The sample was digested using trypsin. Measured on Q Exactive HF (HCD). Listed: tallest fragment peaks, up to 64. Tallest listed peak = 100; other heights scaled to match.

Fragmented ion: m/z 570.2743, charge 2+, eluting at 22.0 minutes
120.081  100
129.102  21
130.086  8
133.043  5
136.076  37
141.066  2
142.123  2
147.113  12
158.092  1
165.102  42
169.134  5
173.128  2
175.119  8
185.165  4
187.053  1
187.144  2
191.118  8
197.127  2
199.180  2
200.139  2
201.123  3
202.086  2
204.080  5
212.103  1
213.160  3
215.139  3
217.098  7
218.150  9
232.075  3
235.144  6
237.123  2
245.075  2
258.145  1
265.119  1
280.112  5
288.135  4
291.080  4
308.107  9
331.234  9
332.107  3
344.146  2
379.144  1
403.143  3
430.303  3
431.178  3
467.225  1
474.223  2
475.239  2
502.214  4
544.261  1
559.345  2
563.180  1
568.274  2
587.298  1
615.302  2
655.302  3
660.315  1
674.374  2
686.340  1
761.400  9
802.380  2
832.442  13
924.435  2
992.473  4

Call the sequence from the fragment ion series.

From precursor m/z 570.2743 and charge 2+, the neutral mass comes to 1138.534 Da.

y fragments, read from the C-terminus, starting with one water and one proton (19.018):
y1 147.113: +128.095 = K
y2 218.150: +71.037 = A
y3 331.234: +113.084 = L/I
y4 430.303: +99.069 = V
y5 559.345: +129.042 = E
y6 674.374: +115.029 = D
y7 761.400: +87.026 = S
y8 832.442: +71.042 = A
y9 992.473: +160.031 = C(+57.02)
Interval from the last y ion to the full peptide (MH+): 147.07 = F

b ladder, starting at 1.007 for a proton, read from the N-terminus:
b2 308.107: +307.100 = a mass that would fit C(+57.02) + F
b3 379.144: +71.037 = A

The peptide in the match is FC(+57.02)ASDEVLAK, at 1138.533 Da by calculation. The mass differences alone cannot distinguish L from I.

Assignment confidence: 99%
Assignments: {"immonium F": 120.08, "y1-H2O": 129.10, "y1-NH3": 130.09, "immonium C(cam)": 133.04, "y1": 147.11, "internal-VL-CO": 185.17, "y2-H2O": 200.14, "y2-NH3": 201.12, "internal-C(+57.02)A-CO": 204.08, "internal-VL": 213.16, "y2": 218.15, "internal-C(+57.02)A": 232.08, "internal-DE": 245.08, "a2": 280.11, "b2": 308.11, "y3": 331.23, "internal-SDE": 332.11, "internal-DEV": 344.15, "b3": 379.14, "internal-ASDE": 403.14, "y4": 430.30, "internal-SDEV": 431.18, "y5": 559.35, "y6": 674.37, "y7": 761.40, "y8": 832.44, "y9": 992.47}